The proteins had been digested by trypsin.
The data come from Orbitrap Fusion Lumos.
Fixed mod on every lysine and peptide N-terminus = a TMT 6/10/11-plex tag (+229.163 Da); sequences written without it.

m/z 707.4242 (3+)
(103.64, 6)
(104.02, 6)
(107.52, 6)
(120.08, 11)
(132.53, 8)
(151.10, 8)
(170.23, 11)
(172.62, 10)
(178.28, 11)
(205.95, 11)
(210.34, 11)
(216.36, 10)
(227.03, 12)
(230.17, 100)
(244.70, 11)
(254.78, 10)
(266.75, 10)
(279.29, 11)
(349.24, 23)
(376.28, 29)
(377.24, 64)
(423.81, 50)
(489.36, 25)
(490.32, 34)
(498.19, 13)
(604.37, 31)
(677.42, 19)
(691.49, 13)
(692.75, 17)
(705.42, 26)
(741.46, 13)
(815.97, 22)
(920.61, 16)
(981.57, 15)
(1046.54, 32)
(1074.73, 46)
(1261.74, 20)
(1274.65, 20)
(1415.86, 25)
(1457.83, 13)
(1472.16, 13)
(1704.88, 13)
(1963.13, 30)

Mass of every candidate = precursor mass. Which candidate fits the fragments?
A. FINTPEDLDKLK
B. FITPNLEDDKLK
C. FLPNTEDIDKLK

A. b and y ions with a match: 12 for A, 7 for B and 9 for C.

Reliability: 99%
Annotation: 376.28 -> y1, 489.36 -> y2, 423.81 -> y3 2+, 1074.73 -> y5, 1415.86 -> y8, 815.97 -> y10 2+, 377.24 -> b1, 490.32 -> b2, 604.37 -> b3, 705.42 -> b4, 1046.54 -> b7, 1274.65 -> b9, 349.24 -> a1, 677.42 -> a4, 120.08 -> Imm-F, 230.17 -> cleaved tag